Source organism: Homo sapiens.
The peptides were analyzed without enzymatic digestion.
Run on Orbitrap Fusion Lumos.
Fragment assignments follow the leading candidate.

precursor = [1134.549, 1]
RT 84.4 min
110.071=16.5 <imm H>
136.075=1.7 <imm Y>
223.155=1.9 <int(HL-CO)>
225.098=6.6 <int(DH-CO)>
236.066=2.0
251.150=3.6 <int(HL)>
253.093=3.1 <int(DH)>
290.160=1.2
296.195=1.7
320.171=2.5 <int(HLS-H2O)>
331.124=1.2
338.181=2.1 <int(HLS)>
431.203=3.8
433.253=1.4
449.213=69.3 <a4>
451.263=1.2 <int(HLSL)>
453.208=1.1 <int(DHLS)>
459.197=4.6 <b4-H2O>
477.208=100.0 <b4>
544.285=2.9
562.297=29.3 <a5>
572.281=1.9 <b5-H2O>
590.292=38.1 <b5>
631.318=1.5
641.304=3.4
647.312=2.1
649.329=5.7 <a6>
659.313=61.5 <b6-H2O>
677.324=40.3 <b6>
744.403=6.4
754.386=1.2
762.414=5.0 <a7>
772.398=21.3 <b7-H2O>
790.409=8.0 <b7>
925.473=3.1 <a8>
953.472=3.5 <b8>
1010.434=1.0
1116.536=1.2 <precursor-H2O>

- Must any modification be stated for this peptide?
  Yes, it is modified: cyclisation to pyroglutamate on the N-terminus.

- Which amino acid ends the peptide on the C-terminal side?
  Y (tyrosine).

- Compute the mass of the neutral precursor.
  Take the m/z, subtract 1.00728, multiply what remains by 1, and you get 1133.542 Da.

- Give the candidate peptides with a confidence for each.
  [Gln->pyro-Glu]-QLDHLSLYY [99%]

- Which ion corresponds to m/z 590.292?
  The ion at m/z 590.292 is b5, corresponding to the first 5 residues (QLDHL), charge 1+.